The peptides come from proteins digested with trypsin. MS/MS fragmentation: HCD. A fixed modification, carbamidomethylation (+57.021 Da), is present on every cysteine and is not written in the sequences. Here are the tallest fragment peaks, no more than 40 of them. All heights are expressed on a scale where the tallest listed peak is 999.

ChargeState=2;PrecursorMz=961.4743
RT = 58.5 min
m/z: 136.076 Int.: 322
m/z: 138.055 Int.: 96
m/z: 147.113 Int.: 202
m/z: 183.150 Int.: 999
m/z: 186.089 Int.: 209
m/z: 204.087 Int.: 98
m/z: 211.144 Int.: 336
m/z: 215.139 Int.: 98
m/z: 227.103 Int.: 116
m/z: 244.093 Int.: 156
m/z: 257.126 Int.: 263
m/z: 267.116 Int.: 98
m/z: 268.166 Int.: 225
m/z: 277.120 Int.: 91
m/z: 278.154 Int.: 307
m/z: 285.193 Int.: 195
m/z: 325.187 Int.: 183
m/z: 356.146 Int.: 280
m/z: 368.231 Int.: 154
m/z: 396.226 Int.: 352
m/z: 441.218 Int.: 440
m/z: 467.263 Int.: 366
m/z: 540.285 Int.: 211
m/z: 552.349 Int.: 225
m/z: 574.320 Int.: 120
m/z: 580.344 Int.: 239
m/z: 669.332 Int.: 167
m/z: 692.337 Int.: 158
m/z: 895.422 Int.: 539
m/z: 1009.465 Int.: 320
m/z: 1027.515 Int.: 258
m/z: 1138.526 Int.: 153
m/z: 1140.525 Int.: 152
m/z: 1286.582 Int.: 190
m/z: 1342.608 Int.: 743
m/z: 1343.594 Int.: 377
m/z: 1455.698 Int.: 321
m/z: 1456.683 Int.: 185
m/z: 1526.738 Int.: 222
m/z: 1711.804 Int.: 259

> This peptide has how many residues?
Peptide length = 17 residues.

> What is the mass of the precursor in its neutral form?
1920.934 Da, i.e. (m/z − 1.00728) × 2.

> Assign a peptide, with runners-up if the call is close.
{"PIGQALGFENPEEVYMK": "99%"}

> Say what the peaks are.
147.113 → y1
278.154 → y2
441.218 → y3
540.285 → y4
669.332 → y5
895.422 → y7
1009.465 → y8
1138.526 → y9
1342.608 → y11
1455.698 → y12
1526.738 → y13
1711.804 → y15
211.144 → b2
268.166 → b3
396.226 → b4
467.263 → b5
580.344 → b6
1027.515 → b10
183.150 → a2
368.231 → a4
552.349 → a6
186.089 → int(GQ)
227.103 → int(PE)
244.093 → int(EN)
257.126 → int(GQA)
277.120 → int(FE)
356.146 → int(PEE)
136.076 → immonium Y

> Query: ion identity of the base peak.
Ion a2 is the peak at m/z 183.150: the first 2 residues (PI), charge 1+, minus CO.

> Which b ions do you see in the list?
b2, b3, b4, b5, b6 and b10.

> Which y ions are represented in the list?
y1, y2, y3, y4, y5, y7, y8, y9, y11, y12, y13 and y15.

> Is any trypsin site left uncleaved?
None were missed.